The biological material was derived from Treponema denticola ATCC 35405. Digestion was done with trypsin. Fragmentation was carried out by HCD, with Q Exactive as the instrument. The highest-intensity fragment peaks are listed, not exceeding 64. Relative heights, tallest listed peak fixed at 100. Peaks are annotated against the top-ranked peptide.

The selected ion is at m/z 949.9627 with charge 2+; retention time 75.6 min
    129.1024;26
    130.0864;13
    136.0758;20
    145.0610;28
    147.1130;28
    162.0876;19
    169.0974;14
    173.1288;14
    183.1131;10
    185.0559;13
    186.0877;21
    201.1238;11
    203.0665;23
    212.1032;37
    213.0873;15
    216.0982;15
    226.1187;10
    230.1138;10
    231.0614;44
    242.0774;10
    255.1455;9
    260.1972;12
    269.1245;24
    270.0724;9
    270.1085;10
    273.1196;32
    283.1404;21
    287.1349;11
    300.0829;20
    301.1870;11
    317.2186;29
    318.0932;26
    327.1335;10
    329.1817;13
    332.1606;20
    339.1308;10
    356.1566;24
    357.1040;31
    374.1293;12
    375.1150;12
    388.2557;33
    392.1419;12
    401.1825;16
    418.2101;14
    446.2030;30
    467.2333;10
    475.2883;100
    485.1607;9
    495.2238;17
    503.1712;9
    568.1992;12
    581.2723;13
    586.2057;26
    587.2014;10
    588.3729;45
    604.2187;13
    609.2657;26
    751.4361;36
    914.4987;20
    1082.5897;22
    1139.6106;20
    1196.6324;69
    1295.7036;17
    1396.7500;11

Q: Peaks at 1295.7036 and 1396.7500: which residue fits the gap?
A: A residue mass of 101.0477, that of threonine (T), matches the observed gap of 101.0464.

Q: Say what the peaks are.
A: 147.11 -> y1, 260.20 -> y2, 317.22 -> y3, 388.26 -> y4, 475.29 -> y5, 588.37 -> y6, 751.44 -> y7, 914.50 -> y8, 1082.59 -> y10, 1139.61 -> y11, 1196.63 -> y12, 1295.70 -> y13, 1396.75 -> y14, 231.06 -> b2, 318.09 -> b3, 375.12 -> b4, 503.17 -> b5, 604.22 -> b6, 129.10 -> y1-H2O, 130.09 -> y1-NH3, 300.08 -> b3-H2O, 357.10 -> b4-H2O, 485.16 -> b5-H2O, 586.21 -> b6-H2O, 203.07 -> a2, 145.06 -> internal SG, 169.10 -> internal PA, 173.13 -> internal TV-CO, 183.11 -> internal TV-H2O, 186.09 -> internal GQ, 201.12 -> internal TV, 212.10 -> internal GGP, 216.10 -> internal SAG, 226.12 -> internal GPA, 230.11 -> internal QT, 269.12 -> internal GQT-H2O, 273.12 -> internal SGQ, 283.14 -> internal GGPA, 287.13 -> internal GQT, 327.13 -> internal YY, 329.18 -> internal QTV, 332.16 -> internal PAY, 495.22 -> internal PAYY, 136.08 -> imm Y

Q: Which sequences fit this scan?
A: DDSGQTVGGPAYYISAGLK (confident)

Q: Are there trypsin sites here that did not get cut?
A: None present.

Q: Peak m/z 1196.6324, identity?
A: m/z 1196.6324 is due to y12, that is, the last 12 residues (GGPAYYISAGLK), charge 1+.

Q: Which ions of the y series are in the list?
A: y1, y2, y3, y4, y5, y6, y7, y8, y10, y11, y12, y13 and y14.